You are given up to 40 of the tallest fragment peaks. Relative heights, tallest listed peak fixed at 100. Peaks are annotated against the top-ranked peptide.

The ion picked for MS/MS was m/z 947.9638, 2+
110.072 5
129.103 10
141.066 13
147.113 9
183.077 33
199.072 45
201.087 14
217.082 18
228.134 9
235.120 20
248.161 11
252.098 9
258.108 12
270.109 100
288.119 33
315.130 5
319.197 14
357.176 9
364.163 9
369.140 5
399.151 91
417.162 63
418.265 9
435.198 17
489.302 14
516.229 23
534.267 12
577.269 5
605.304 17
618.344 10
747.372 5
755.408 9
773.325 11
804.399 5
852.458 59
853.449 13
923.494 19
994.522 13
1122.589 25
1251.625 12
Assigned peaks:
| m/z | ion |
|---|---|
| 110.072 | immonium H |
| 129.103 | y1-H2O |
| 147.113 | y1 |
| 183.077 | b2-H2O |
| 199.072 | SE-H2O internal |
| 201.087 | b2 |
| 217.082 | SE internal |
| 228.134 | VQ internal |
| 235.120 | PH internal |
| 248.161 | y2 |
| 258.108 | QE internal |
| 270.109 | b3-H2O |
| 288.119 | b3 |
| 315.130 | QEG internal |
| 319.197 | y3 |
| 357.176 | EVQ internal |
| 364.163 | PHE internal |
| 399.151 | b4-H2O |
| 417.162 | b4 |
| 418.265 | y4 |
| 435.198 | APHE internal |
| 489.302 | y5 |
| 516.229 | b5 |
| 534.267 | PHEAV internal |
| 605.304 | PHEAVA internal |
| 618.344 | y6 |
| 755.408 | y7 |
| 773.325 | b7 |
| 804.399 | y16++ |
| 852.458 | y8 |
| 923.494 | y9 |
| 994.522 | y10 |
| 1122.589 | y12 |
| 1251.625 | y13 |
Candidates, best first:
* (ac)-SASEVQEGAAAPHEAVATK | 99%
Theoretical neutral mass: 1893.9068 Da | Precursor mass error: +3.3 ppm | Matched intensity: 94% | Source protein: GTPase-activating protein GYP5 (NCU08499, Q7RUP0) | Species: Neurospora crassa | Precursor neutral mass: 1893.913 Da | Stretches of unproven order: S1-A2, G8-A9

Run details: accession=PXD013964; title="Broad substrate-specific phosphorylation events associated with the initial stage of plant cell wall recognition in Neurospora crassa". The sample originates from Neurospora crassa. Recorded for this sample: strain: FGSC 2489; genotype: wild type; medium: Vogel's salts, pre-grown on 2% sucrose; treatment: D-galacturonic acid + L-rhamnose; dose: 1 mM each; time: 2 minute. Digestion of the proteins employed trypsin. The data come from Q Exactive.